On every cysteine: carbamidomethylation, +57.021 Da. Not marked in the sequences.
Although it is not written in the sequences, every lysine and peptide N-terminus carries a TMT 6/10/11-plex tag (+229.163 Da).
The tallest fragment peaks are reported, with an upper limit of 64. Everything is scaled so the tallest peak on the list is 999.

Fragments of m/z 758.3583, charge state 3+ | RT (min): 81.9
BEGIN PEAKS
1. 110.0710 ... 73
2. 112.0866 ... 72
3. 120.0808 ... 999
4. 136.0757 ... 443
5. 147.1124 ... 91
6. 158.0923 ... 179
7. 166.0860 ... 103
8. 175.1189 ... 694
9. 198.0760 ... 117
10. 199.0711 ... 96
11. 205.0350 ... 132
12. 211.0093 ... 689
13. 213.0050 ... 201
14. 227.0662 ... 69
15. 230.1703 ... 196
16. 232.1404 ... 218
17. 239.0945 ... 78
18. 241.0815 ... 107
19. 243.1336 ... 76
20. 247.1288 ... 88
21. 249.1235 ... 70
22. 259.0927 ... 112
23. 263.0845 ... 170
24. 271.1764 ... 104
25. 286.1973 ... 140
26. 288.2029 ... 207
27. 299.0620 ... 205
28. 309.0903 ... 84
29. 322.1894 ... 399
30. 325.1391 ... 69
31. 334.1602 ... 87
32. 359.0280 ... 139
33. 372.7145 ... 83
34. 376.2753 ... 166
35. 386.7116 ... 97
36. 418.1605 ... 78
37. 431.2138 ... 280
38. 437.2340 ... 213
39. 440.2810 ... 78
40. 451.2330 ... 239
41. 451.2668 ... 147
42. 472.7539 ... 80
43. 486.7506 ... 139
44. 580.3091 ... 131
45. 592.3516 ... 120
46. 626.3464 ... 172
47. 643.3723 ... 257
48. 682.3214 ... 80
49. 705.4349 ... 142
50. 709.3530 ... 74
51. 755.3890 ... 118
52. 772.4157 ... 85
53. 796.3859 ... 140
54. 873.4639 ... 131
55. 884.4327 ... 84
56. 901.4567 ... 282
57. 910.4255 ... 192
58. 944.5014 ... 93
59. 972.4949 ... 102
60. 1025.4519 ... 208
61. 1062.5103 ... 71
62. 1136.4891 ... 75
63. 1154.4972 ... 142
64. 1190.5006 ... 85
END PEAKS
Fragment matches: 175.1189 [y1], 288.2029 [y2], 451.2668 [y3], 580.3091 [y4], 709.3530 [y5], 796.3859 [y6], 910.4255 [y7], 1025.4519 [y8], 1154.4972 [y9], 643.3723 [b4], 322.1894 [b4^2+], 772.4157 [b5], 386.7116 [b5^2+], 901.4567 [b6], 451.2330 [b6^2+], 972.4949 [b7], 486.7506 [b7^2+], 682.3214 [b10^2+], 158.0923 [y1-17], 271.1764 [y2-17], 1136.4891 [y9-18], 440.2810 [b2-17], 626.3464 [b4-17], 755.3890 [b5-17], 884.4327 [b6-17], 873.4639 [a6], 944.5014 [a7], 241.0815 [internal EE-18], 259.0927 [internal EE], 112.0866 [R-17 immonium], 120.0808 [F immonium], 136.0757 [Y immonium], 230.1703 [whole tag]
Sequence: RAADEEAFEDNSEEYIR (0.99)
PTMs: only the fixed ones
Formula: C93[13C]4H146N25[15N]O37
Monoisotopic mass: 2272.0447 Da
Explained intensity: 60%
Bonds covered: 13 of 16
Organism: Homo sapiens
Neutral mass: 2272.053 Da
Order taken from the database: R1-D4

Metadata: Organism(s): Homo sapiens. Experimental condition: strain: KKU-100; material: biliary tract cancer cells; extract: whole proteome. The protease here was trypsin. The mass spectrometer used for acquisition was Q Exactive.